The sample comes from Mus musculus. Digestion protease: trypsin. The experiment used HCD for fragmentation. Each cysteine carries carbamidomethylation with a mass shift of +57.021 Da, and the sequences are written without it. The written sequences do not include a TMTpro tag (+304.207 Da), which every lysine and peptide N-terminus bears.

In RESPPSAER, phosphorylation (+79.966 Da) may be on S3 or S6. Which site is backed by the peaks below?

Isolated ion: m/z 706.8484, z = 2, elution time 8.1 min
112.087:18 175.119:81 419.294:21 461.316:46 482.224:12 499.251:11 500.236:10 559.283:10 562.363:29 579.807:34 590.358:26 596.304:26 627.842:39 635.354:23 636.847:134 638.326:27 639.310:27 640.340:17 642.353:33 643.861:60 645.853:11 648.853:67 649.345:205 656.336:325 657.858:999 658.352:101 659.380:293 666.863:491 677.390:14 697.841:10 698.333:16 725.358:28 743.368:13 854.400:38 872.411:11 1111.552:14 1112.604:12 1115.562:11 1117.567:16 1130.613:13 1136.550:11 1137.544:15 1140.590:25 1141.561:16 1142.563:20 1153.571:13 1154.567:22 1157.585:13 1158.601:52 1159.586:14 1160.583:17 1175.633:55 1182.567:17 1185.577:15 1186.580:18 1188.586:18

y5 at 559.283 and y6 at 656.336 can be matched with the modification on S3, but not with it on S6. The modification is assigned to S3: RES[Phospho]PPSAER.

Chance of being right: 0.98
Annotation:
ion	m/z
immonium R-17	112.087
y1	175.119
b1	461.316
int(PPSAE)	482.224
y5	559.283
a2	562.363
b2	590.358
y6-18	638.326
y6-17	639.310
y6	656.336
parent-98(2+)	657.858
b3-98	659.380
parent-18(2+)	697.841
parent-17(2+)	698.333
y7-98	725.358
b8-98	1140.590